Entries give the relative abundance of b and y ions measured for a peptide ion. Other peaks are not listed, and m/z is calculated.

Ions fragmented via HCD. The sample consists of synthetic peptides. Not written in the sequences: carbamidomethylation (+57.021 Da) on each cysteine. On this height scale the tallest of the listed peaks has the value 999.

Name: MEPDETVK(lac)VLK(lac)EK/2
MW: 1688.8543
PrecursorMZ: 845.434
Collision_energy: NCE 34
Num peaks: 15
147.11 180 y1
261.09 320 b2
276.16 213 y2
444.77 32 y6^2
476.27 563 y3
589.36 630 y4
602.21 30 b5
688.42 506 y5
715.39 370 y11^2
888.54 999 y6
987.61 431 y7
1088.66 440 y8
1217.70 303 y9
1332.73 411 y10
1429.78 354 y11

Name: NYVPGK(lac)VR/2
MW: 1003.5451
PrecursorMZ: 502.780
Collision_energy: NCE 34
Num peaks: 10
175.12 113 y1
274.19 8 y2
278.11 209 b2
314.69 120 y5^2
364.23 7 y6^2
377.18 152 b3
474.30 5 y3
531.32 37 y4
628.38 999 y5
727.45 166 y6

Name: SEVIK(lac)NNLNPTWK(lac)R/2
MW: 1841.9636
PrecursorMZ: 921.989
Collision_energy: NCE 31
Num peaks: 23
175.12 334 y1
217.08 614 b2
316.15 750 b3
375.24 297 y2
429.22 172 b7^2
561.31 149 y3
629.35 110 b5
662.36 75 y4
743.39 32 b6
759.41 999 y5
764.42 14 y11^2
857.44 16 b7
873.46 427 y6
878.47 2 y13^2
970.52 72 b8
986.54 171 y7
1084.56 14 b9
1100.58 164 y8
1214.63 575 y9
1414.74 234 y10
1468.74 18 b12
1527.83 46 y11
1626.90 5 y12

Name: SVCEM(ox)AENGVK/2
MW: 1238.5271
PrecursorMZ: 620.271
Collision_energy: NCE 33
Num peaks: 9
147.11 999 y1
187.11 393 b2
303.20 143 y3
417.25 207 y4
546.29 184 y5
617.33 334 y6
764.36 503 y7
893.40 432 y8
1093.43 138 b10

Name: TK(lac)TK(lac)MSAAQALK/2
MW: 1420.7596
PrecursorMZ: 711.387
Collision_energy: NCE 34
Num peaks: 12
147.11 275 y1
260.20 128 y2
302.17 806 b2
331.23 226 y3
403.22 323 b3
459.29 105 y4
530.33 237 y5
601.37 119 y6
688.40 607 y7
819.44 739 y8
1019.56 411 y9
1120.60 999 y10

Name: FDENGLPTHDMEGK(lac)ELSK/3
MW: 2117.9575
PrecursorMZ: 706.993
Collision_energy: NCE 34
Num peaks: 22
147.11 400 y1
234.14 349 y2
263.10 634 b2
347.23 186 y3
392.15 65 b3
476.27 126 y4
623.29 381 y10^2
673.82 165 y11^2
722.34 999 y12^2
733.41 218 y6
778.88 68 y13^2
807.40 157 y14^2
862.45 122 y7
864.42 102 y15^2
928.94 95 y16^2
986.45 246 y17^2
986.93 133 b17^2
993.49 300 y8
1108.52 390 y9
1245.58 162 y10
1346.63 119 y11
1443.68 530 y12

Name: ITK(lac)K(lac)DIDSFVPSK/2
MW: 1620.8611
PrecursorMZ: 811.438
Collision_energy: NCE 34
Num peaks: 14
147.11 165 y1
215.14 45 b2
234.14 165 y2
331.20 999 y3
415.26 29 b3
430.27 97 y4
615.37 14 b4
664.37 87 y6
730.40 50 b5
779.39 65 y7
892.48 50 y8
1007.50 183 y9
1207.62 113 y10
1407.74 46 y11

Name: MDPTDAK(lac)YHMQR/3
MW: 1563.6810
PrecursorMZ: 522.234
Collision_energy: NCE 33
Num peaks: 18
175.12 326 y1
247.07 309 b2
286.14 61 y4^2
303.18 180 y2
367.67 55 y5^2
434.22 395 y3
467.73 151 y6^2
503.25 426 y7^2
560.76 561 y8^2
571.28 546 y4
611.29 999 y9^2
659.81 777 y10^2
717.33 120 y11^2
734.34 788 y5
934.46 317 y6
1005.49 306 y7
1120.52 363 y8
1221.57 228 y9

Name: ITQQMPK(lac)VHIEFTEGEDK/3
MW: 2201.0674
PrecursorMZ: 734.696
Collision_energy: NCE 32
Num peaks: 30
147.11 250 y1
215.14 249 b2
262.14 249 y2
289.13 118 y5^2
391.18 63 y3
413.18 6 y7^2
448.20 163 y4
471.26 84 b4
568.30 20 b9^2
577.25 62 y5
602.30 52 b5
602.78 51 y10^2
652.31 80 y11^2
678.29 54 y6
689.36 49 b11^2
752.37 172 y12^2
800.90 999 y13^2
825.36 155 y7
866.42 493 y14^2
906.45 17 b15^2
930.45 83 y15^2
954.41 159 y8
1028.49 13 b17^2
1067.49 166 y9
1135.59 3 b9
1204.55 192 y10
1303.62 114 y11
1600.79 61 y13
1731.83 10 y14
1859.88 5 y15

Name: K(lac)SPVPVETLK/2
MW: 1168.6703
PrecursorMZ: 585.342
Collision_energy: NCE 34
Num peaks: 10
147.11 196 y1
288.16 305 b2
343.71 109 y6^2
361.24 76 y3
385.21 37 b3
490.29 70 y4
686.41 999 y6
785.48 70 y7
882.53 783 y8
969.56 121 y9

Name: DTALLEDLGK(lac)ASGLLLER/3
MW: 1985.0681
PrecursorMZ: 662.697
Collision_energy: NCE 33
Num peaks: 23
175.12 215 y1
217.08 121 b2
288.12 424 b3
304.16 141 y2
401.20 284 b4
417.25 293 y3
514.29 98 b5
529.81 31 y9^2
530.33 394 y4
643.33 53 b6
643.41 137 y5
700.44 515 y6
758.36 78 b7
787.47 950 y7
858.50 999 y8
871.44 78 b8
928.46 53 b9
1058.62 134 y9
1115.64 383 y10
1128.58 33 b10
1228.73 49 y11
1343.75 76 y12
1472.80 35 y13